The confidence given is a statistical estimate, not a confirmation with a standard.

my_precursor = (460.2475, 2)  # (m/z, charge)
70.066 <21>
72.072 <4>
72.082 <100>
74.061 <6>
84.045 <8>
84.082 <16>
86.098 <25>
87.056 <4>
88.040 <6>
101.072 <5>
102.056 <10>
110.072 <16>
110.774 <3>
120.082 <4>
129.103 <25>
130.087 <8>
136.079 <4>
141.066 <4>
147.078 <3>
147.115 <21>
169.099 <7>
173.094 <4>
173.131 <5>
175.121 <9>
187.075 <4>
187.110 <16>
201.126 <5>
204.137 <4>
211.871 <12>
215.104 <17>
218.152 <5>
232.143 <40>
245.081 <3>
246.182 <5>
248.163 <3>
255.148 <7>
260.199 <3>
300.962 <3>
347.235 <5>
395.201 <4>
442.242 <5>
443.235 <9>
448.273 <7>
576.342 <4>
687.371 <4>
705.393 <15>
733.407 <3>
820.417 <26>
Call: VDEQTTVK [0.99]
Error: +15.9 ppm; Backbone bonds with an ion: 7 of 7; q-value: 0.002; From protein: Alpha-1-antiproteinase (SERPINA1, P34955); Residues: 232-239; Species: Bos taurus; Observed mass: 918.480 Da; Termini: one end was not made by the enzyme; Residues whose order the peaks leave open: none
What each peak is: immonium V = 72.082 | y7 = 820.417 | y1-H2O = 129.103 | y1 = 147.115 | b2 = 215.104 | immonium K-NH3 = 84.082 | a2 = 187.110 | y6 = 705.393 | immonium E = 102.056 | y1-NH3 = 130.087 | immonium E-H2O = 84.045 | y4 = 448.273 | immonium D = 88.040 | immonium T = 74.061 | TV-CO internal = 173.131 | immonium Q = 101.072 | TV internal = 201.126 | y3 = 347.235 | y2 = 246.182 | y5 = 576.342 | y6-H2O = 687.371 | DE internal = 245.081

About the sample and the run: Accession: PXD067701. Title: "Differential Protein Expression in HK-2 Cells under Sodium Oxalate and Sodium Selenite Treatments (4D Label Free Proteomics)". Source species: Homo sapiens. Experimental condition: strain: HK-2; material: cells; treatment: sodium oxalate. Protease for the digest: trypsin. Data were collected with HCD fragmentation on Q Exactive.